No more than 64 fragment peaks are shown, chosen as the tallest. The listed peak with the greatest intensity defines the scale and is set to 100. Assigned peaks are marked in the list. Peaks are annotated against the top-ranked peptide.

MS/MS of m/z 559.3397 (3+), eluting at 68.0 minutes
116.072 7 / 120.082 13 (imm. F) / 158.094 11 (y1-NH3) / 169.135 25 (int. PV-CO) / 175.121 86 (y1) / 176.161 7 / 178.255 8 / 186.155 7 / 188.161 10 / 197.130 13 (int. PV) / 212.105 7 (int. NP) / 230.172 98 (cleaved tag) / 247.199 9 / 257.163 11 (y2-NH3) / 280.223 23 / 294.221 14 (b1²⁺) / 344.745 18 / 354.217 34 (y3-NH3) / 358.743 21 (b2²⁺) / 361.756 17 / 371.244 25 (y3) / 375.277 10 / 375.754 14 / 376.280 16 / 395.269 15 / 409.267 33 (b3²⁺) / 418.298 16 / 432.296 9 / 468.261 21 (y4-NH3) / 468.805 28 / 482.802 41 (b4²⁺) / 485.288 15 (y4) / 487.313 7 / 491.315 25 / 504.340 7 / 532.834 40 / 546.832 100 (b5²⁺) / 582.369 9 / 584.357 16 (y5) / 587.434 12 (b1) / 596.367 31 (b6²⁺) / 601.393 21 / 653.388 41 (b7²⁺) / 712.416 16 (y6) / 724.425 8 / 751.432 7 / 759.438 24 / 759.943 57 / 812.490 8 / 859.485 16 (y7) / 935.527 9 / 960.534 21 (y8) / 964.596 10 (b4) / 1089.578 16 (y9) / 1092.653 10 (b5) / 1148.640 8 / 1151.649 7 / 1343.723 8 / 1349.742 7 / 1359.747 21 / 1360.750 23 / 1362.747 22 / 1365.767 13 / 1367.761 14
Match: [+229.1629]-K[+229.1629]ETFQVNPVR, very strong
Molecular formula: C70[13C]8H128N18[15N]2O20; Matched intensity: 58%; Backbone bonds with an ion: 8 of 9; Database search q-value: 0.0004; Organism: Desulfitobacterium hafniense; Precursor neutral mass: 1674.997 Da; Order not shown by the fragments: P8-V9

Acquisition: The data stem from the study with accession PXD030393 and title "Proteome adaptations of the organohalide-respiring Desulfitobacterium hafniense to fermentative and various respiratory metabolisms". Taxon: Desulfitobacterium hafniense DCB-2. Sample details: strain: DCB-2; material: cells; extract: OFF-Gel peptide fraction; fraction: 12. Proteins were cut into peptides with trypsin. Tandem mass spectra were obtained on Orbitrap Fusion Lumos by means of HCD fragmentation.